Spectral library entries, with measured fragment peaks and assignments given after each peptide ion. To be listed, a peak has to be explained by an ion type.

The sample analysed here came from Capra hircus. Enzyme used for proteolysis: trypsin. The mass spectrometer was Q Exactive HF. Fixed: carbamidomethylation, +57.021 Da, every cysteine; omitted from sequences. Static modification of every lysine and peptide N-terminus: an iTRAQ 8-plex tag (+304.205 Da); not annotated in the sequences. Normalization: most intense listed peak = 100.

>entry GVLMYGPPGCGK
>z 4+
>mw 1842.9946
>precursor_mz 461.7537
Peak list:
[104.053, 66] <imm M>
[127.086, 45] <GP-CO internal>
[133.043, 26] <imm C(cam)>
[136.076, 73] <imm Y>
[155.082, 24] <GP internal>
[305.209, 21] <cleaved tag>
[362.230, 88] <b1>
[411.726, 17] <y5 2+>
[433.304, 45] <a2>
[451.311, 31] <y1>
[508.335, 100] <y2>
[546.387, 9] <a3>
[574.383, 61] <b3>
[668.372, 8] <y3>
[705.427, 34] <b4>
[725.388, 21] <y4>
[822.440, 28] <y5>
Confidence: confident

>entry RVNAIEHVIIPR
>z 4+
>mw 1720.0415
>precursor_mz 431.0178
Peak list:
[102.055, 7] <imm E>
[110.071, 100] <imm H>
[112.087, 3] <imm R-NH3>
[158.093, 2] <y1-NH3>
[175.119, 15] <y1>
[185.165, 5] <VI-CO internal>
[199.181, 2] <II-CO internal>
[213.161, 2] <VI internal>
[227.176, 2] <II internal>
[255.146, 21] <y2-NH3>
[272.172, 16] <y2>
[337.716, 8] <b3 2+>
[367.741, 1] <y6 2+>
[368.227, 2] <y3-NH3>
[373.234, 24] <b4 2+>
[375.552, 8] <b7 3+>
[385.255, 9] <y3>
[494.296, 35] <b6 2+>
[498.340, 32] <y4>
[562.827, 3] <b7 2+>
[597.409, 9] <y5>
[657.399, 2] <b3-NH3>
[674.428, 2] <b3>
[717.464, 5] <a4>
[728.432, 2] <b4-NH3>
[734.465, 2] <y6>
[745.456, 13] <b4>
[830.550, 6] <a5>
[858.539, 4] <b5>
[959.582, 6] <y8-NH3>
[987.582, 13] <b6>
Confidence: confident

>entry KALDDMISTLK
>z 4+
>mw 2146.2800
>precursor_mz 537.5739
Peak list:
[104.053, 11] <imm M>
[282.703, 2] <y2 2+>
[305.208, 5] <cleaved tag>
[369.256, 16] <b1 2+>
[404.775, 16] <b2 2+>
[451.314, 36] <y1>
[461.315, 6] <b3 2+>
[518.830, 15] <b4 2+>
[564.399, 10] <y2>
[567.339, 2] <b5-H2O 2+>
[576.343, 100] <b5 2+>
[641.864, 18] <b6 2+>
[665.451, 3] <y3>
[698.402, 3] <b7 2+>
[732.918, 5] <b8-H2O 2+>
[752.475, 4] <y4>
[1151.672, 2] <b5>
Confidence: confident

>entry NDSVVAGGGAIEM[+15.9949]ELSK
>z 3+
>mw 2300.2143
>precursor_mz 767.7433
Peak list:
[102.055, 21] <imm E>
[243.108, 14] <AGGG internal>
[305.211, 30] <cleaved tag>
[419.251, 20] <b1>
[451.317, 46] <y1>
[534.279, 34] <b2>
[538.344, 86] <y2>
[603.299, 19] <b3-H2O>
[621.309, 37] <b3>
[651.433, 34] <y3>
[692.389, 24] <a4>
[702.364, 20] <b4-H2O>
[720.382, 100] <b4>
[819.444, 76] <b5>
[890.484, 30] <b6>
[947.514, 16] <b7>
[1061.552, 31] <b9>
[1132.587, 34] <b10>
Confidence: confident

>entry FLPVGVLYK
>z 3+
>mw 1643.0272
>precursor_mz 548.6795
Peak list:
[129.102, 13] <VG-CO internal>
[136.076, 40] <imm Y>
[157.097, 4] <VG internal>
[169.133, 13] <PV-CO internal>
[197.128, 6] <PV internal>
[254.150, 20] <PVG internal>
[305.208, 14] <cleaved tag>
[307.693, 3] <y2 2+>
[424.282, 10] <a1>
[451.316, 55] <y1>
[452.276, 76] <b1>
[537.366, 16] <a2>
[565.361, 100] <b2>
[614.378, 38] <y2>
[662.414, 4] <b3>
[727.462, 9] <y3>
[733.489, 3] <a4>
[761.481, 8] <b4>
[818.503, 43] <b5>
[883.550, 4] <y5>
[889.576, 7] <a6>
[917.573, 9] <b6>
Confidence: confident